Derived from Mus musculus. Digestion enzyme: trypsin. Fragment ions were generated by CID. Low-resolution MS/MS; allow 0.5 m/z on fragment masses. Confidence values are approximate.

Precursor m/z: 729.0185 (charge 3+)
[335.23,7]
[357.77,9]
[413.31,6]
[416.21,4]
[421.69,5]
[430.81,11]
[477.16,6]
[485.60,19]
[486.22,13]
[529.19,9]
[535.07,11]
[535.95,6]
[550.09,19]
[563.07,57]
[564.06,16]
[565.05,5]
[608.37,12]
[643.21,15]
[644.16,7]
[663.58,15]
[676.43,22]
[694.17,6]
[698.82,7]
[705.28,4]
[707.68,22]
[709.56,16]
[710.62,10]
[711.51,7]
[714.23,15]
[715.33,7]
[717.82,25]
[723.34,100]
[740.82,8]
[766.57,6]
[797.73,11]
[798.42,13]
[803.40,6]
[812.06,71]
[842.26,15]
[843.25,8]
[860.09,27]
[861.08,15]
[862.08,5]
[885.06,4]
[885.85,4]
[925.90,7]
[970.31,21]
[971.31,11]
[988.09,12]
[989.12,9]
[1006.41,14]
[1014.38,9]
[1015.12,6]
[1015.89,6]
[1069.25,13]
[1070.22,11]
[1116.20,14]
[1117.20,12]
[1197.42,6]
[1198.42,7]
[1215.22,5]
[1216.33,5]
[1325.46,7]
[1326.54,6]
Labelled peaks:
y(4) 563.07
y(6) +HC(cam) 860.09
y(7) +Q 988.09
y(8) +Q 1116.20
y(9) +V 1215.22
y(9)(2+) 608.37
y(14)(2+) 885.06
b(2) +(tmt)-WL 529.19
b(3) +N 643.21
b(4) +A 714.23
b(5) +Q 842.26
b(6) +Q 970.31
b(7)(2+) +V 535.07
b(8) +Q 1197.42
b(9) +Q 1325.46
b(11)(2+) +HC(cam) 812.06
b(13)(2+) +PM 925.90
b(14)(2+) +C(cam) 1006.41
y(4) 13C 564.06
b(3) 13C 644.16
b(4) 13C 715.33
b(5) 13C 843.25
y(6) 13C 861.08
b(6) 13C 971.31
y(7) 13C 989.12
y(8) 13C 1117.20
b(9) 13C 1326.54
Best candidate: (tmt)-WLNAQQVQQHC(cam)PMC(cam)R - almost certain
Formula: C89[13C]4H146N29[15N]O25S3 | Explained intensity: 48% | Cleavages seen: 12 of 14 | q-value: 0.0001 | From protein: Anaphase-promoting complex subunit 11 (Anapc11, Q9CPX9) | Protein positions: 63-77